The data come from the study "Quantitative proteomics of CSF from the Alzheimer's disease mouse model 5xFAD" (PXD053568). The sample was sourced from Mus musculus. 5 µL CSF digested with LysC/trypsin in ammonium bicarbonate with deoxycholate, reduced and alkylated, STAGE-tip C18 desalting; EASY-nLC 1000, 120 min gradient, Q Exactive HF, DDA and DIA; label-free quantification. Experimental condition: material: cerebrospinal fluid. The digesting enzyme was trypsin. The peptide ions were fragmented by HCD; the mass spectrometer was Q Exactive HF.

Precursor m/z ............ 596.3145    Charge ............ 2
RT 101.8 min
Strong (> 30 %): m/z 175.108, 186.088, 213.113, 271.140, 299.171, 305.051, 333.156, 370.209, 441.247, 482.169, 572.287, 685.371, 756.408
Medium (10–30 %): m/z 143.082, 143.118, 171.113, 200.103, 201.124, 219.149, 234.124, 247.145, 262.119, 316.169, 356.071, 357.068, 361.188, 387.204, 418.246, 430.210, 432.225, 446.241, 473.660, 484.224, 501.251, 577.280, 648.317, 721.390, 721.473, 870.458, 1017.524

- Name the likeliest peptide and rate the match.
  AAQVAMIANFVG [0.99]

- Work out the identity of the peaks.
  b2 at 143.082; y2 at 175.108; b3 at 271.140; internal AQV at 299.171; internal AMI at 316.169; internal ANF at 333.156; internal NFV at 361.188; b4 at 370.209; internal AMIA at 387.204; internal QVAM at 430.210; internal ANFV at 432.225; b5 at 441.247; internal IANF at 446.241; b6 at 572.287; b7 at 685.371; b8 at 756.408; b9 at 870.458; b10 at 1017.524

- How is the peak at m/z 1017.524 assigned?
  The signal at m/z 1017.524 corresponds to b10, namely the first 10 residues (AAQVAMIANF), charge 1+.

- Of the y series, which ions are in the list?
  y2.

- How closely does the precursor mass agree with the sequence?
  m/z calculated: 596.3132. Resulting error: +2.2 ppm.